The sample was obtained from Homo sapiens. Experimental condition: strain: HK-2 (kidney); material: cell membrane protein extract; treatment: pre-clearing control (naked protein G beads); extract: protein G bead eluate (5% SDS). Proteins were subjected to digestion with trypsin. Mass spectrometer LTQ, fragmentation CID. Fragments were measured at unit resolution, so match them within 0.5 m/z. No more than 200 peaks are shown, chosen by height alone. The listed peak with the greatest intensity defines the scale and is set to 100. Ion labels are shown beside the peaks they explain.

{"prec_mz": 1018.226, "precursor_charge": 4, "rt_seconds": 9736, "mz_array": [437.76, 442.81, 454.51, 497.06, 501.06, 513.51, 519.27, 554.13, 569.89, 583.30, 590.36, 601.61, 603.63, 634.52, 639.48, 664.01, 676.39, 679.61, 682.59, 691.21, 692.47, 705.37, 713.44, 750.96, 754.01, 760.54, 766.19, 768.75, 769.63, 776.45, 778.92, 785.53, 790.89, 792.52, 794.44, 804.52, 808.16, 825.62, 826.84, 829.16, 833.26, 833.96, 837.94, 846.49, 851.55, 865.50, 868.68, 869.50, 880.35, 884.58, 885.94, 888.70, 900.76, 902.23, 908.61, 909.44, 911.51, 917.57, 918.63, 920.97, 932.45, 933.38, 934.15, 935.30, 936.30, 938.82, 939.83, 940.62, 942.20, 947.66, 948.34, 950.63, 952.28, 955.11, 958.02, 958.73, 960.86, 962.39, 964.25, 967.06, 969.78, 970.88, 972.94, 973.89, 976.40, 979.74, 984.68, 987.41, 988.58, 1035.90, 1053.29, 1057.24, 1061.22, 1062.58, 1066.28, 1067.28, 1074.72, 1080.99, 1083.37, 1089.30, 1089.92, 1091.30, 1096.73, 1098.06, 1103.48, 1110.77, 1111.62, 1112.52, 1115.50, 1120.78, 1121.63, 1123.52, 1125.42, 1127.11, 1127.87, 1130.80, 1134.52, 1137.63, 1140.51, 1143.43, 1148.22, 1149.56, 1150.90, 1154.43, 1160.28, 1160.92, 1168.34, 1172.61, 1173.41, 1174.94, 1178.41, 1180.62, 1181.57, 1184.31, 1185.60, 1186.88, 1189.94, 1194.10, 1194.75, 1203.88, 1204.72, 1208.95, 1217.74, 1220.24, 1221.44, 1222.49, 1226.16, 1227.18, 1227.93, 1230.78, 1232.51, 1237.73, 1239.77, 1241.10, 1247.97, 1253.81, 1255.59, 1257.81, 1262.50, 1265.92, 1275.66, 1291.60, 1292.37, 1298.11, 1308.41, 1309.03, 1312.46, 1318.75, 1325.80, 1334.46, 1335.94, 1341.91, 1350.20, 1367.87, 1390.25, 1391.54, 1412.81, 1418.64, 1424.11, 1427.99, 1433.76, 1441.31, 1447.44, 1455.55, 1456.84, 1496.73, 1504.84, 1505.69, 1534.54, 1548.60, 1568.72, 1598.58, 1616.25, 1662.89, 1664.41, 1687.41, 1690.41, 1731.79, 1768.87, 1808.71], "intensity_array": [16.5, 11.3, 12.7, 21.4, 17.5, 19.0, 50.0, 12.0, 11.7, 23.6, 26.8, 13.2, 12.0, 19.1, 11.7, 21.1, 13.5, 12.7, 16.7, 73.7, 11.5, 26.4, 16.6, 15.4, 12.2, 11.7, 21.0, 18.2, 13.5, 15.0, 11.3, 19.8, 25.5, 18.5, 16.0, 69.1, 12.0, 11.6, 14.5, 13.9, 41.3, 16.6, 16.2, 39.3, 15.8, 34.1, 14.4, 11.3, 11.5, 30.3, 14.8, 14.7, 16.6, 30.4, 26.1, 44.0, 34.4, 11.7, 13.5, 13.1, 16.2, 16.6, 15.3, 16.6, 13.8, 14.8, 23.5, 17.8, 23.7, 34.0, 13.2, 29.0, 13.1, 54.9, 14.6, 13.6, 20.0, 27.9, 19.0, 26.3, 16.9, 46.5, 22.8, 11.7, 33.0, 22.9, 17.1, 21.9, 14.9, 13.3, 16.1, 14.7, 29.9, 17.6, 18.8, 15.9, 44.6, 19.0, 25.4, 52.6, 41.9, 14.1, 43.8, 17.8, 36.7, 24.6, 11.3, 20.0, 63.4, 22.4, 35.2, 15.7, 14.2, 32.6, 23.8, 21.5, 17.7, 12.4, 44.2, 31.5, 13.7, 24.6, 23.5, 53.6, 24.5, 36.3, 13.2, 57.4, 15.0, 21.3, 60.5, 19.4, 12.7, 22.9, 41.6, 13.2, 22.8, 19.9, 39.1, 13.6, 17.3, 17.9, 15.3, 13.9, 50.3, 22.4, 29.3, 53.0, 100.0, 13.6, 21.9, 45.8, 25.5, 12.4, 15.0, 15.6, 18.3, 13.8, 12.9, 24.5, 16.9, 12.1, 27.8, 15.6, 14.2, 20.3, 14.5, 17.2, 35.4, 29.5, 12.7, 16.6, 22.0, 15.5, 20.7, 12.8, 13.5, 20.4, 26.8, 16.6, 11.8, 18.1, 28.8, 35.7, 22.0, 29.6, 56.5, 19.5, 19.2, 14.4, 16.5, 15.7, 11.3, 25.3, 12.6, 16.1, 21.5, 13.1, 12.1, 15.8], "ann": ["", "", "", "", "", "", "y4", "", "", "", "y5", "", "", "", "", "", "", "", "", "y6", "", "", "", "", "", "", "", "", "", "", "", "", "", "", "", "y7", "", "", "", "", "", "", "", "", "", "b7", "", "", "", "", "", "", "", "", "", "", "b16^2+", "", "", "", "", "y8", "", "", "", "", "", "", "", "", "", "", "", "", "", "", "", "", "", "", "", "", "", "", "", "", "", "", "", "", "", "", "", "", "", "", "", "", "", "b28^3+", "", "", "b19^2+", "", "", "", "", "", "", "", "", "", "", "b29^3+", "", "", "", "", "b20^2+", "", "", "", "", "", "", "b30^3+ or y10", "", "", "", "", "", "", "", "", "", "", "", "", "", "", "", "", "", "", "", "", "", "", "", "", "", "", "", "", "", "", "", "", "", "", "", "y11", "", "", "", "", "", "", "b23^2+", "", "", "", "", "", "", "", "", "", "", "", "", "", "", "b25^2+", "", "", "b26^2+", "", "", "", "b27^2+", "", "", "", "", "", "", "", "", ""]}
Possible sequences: {"MEENHHSTAEELQATLQELSDQQQMVQELTAENEK isolated at M+1": 0.45, "MEENHHSTAEELQATLQELSDQQ[+0.9840]QMVQELTAENEK": 0.10, "MEENHHSTAEELQATLQ[+0.9840]ELSDQQQMVQELTAENEK": 0.10, "MEENHHSTAEELQATLQELSDQQQ[+0.9840]MVQELTAENEK": 0.10, "anything else": 0.25}
Neutral mass: 4068.875 Da (M+1 peak)